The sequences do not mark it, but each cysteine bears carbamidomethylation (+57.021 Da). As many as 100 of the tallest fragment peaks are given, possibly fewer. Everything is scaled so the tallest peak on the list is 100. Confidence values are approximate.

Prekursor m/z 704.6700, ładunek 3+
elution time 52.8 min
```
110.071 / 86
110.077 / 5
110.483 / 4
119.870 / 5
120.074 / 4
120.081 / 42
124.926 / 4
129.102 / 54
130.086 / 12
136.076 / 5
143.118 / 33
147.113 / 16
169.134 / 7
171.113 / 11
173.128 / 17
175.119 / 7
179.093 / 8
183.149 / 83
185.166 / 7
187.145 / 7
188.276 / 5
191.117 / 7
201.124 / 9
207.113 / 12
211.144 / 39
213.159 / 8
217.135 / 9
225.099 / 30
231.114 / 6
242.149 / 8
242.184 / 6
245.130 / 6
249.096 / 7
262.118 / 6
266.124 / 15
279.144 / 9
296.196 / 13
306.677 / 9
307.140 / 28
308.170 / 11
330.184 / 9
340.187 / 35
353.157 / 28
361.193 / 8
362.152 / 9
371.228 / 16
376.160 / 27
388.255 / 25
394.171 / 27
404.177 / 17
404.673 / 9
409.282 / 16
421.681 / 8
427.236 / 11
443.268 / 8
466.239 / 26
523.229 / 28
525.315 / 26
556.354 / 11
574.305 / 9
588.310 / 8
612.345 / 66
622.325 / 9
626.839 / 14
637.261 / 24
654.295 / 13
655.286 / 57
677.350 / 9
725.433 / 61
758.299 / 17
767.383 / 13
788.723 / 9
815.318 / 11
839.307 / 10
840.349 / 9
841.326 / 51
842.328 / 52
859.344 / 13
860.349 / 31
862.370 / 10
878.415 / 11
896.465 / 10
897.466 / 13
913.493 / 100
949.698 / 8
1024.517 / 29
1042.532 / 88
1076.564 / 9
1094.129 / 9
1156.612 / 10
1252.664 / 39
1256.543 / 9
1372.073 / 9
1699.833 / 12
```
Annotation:
  110.071 H immonium
  120.081 F immonium
  129.102 y1-H2O
  130.086 y1-NH3
  147.113 y1
  242.184 y2-H2O
  306.677 y5 2+
  340.187 int(PIE)
  353.157 int(SHQ)
  371.228 y3-NH3
  388.255 y3
  466.239 int(LSHQ)
  525.315 y4
  612.345 y5
  626.839 y11 2+
  725.433 y6
  842.328 b7-H2O
  896.465 y8-NH3
  913.493 y8
  1024.517 y9-H2O
  1042.532 y9
  1252.664 y11
  1256.543 b11
Best candidate: [Acetyl]-AHSFNCTPIEGMLSHQLK
ID confidence: almost certain
Calculated monoisotopic mass: 2110.9928 Da; Mass error: -2.2 ppm; Matched intensity: 46%; Cleavages seen: 9 of 17; From protein: Proliferation-associated protein 2G4 (PA2G4, Q9UQ80); Protein positions: 174-191; Species: Homo sapiens; Precursor neutral mass: 2110.988 Da

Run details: Origin (species): Homo sapiens. The method of fragmentation was HCD.